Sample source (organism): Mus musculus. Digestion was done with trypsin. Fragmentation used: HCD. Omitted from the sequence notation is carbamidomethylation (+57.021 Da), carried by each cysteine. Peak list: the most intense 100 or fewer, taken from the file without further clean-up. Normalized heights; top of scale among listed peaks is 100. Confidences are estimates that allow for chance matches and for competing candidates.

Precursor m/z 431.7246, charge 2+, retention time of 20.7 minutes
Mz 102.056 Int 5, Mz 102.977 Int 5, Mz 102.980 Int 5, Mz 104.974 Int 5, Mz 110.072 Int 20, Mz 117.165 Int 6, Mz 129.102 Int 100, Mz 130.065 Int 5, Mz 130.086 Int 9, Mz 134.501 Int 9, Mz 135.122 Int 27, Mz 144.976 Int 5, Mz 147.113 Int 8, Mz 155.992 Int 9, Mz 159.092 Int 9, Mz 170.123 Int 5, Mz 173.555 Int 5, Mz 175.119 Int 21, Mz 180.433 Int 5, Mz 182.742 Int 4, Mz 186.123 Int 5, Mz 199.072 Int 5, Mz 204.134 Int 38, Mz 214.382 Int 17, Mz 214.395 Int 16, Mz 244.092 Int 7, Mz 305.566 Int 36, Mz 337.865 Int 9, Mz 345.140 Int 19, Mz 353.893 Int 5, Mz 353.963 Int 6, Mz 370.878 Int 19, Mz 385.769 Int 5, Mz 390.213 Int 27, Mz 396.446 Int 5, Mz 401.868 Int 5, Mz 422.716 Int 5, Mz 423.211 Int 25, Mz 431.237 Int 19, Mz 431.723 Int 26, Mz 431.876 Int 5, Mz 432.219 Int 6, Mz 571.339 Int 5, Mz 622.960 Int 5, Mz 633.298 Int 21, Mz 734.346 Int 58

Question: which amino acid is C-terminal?
Lysine (K)

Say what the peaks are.
102.056 -> imm(E), 129.102 -> y(1)-H2O, 130.086 -> y(1)-NH3, 147.113 -> y(1), 159.092 -> imm(W), 186.123 -> y(2)-H2O, 204.134 -> y(2), 345.140 -> int. TNE, 390.213 -> y(3), 422.716 -> precursor-H2O++, 423.211 -> precursor-NH3++, 431.723 -> precursor++, 633.298 -> y(5), 734.346 -> y(6)

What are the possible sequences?
1) KTNEWGK 98%

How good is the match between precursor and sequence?
The calculated value is m/z 431.7245, and the resulting error is +0.2 ppm.

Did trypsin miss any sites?
Cleavage did not occur after K1; the total is 1.